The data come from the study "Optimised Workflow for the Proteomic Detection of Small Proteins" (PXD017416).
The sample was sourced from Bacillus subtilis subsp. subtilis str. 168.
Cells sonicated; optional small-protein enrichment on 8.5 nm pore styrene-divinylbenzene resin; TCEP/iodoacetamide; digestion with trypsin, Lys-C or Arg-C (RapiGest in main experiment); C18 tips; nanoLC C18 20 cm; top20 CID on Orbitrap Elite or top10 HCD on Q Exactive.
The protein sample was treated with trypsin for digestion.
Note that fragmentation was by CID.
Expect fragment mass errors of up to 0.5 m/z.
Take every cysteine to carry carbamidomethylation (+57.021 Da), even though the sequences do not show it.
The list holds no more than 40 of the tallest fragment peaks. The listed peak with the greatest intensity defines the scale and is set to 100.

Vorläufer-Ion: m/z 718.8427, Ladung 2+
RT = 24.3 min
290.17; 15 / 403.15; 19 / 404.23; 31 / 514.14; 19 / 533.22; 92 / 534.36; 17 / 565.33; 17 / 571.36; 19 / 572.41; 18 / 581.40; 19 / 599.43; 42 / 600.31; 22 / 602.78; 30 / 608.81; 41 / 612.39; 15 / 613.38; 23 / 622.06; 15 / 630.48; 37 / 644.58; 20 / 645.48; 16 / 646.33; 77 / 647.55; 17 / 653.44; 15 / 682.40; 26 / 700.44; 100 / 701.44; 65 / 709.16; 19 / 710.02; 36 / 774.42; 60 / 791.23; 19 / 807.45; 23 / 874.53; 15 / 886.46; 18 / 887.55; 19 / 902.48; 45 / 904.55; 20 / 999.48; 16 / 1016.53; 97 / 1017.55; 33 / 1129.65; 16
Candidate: GYSINQQIENDR (0.99)
Elemental formula: C59H93N19O23
Calculated mass: 1435.6692 Da
Precursor mass error: +1.2 ppm
Intensity explained: 53%
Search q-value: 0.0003
Protein match: Global transcriptional regulator CodY (codY, P39779)
Observed mass: 1435.671 Da
Cleavage: one end was not made by the enzyme
Stretches of unproven order: G1-Y2, N10-R12
Peaks accounted for: 1016.53 y8+; 533.22 y4+; 646.33 y5+; 774.42 y6+; 902.48 y7+; 608.81 y10++; 710.02 prec-H2O++; 1017.55 y8+ M+1; 404.23 y3+; 904.55 b8+; 403.15 b4-H2O+; 887.55 b8-NH3+; 886.46 b8-H2O+; 534.36 y4+ M+1; 565.33 y9++; 1129.65 y9+; 999.48 y8-NH3+; 290.17 y2+ or b3-H2O+